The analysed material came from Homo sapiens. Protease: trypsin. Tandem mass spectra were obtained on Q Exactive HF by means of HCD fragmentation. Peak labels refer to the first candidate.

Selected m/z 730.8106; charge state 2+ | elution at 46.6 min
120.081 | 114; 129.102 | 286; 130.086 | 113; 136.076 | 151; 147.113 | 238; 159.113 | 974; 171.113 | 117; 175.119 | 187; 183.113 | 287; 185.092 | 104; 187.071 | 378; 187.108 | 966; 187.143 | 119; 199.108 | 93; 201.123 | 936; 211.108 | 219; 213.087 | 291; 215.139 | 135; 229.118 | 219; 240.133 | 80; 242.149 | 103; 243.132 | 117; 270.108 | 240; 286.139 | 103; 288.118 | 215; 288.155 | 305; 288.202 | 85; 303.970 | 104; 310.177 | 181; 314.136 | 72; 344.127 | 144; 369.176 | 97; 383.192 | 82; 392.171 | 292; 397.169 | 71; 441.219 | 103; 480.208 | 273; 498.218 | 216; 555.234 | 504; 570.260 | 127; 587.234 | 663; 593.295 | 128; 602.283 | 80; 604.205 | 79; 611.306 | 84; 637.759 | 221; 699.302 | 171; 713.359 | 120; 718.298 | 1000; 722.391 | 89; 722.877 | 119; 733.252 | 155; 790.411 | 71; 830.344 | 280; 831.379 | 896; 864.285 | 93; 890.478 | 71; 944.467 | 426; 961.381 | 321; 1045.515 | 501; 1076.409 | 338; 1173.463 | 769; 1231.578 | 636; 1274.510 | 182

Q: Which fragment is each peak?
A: y_1 (147.113) | y_2 (310.177) | y_3 (441.219) | y_4 (570.260) | y_5 (699.302) | y_6 (830.344) | y_7 (961.381) | y_8 (1076.409) | y_9 (1173.463) | y_9^2+ (587.234) | y_10 (1274.510) | y_10^2+ (637.759) | b_2 (187.108) | b_3 (288.155) | y_1-18 (129.102) | y_1-17 (130.086) | a_2 (159.113) | int. TPD (314.136) | int. PDM (344.127) | int. PDMMEE (733.252) | immonium Y (136.076)

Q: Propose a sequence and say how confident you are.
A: SVTPDMMEEMYK (99%)

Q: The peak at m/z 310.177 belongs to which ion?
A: m/z: 310.177 | Ion: y_2 | Description: the last 2 residues (YK), charge 1+

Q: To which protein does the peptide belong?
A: Large ribosomal subunit protein uL18 (RPL5, P46777), residues 230 to 241.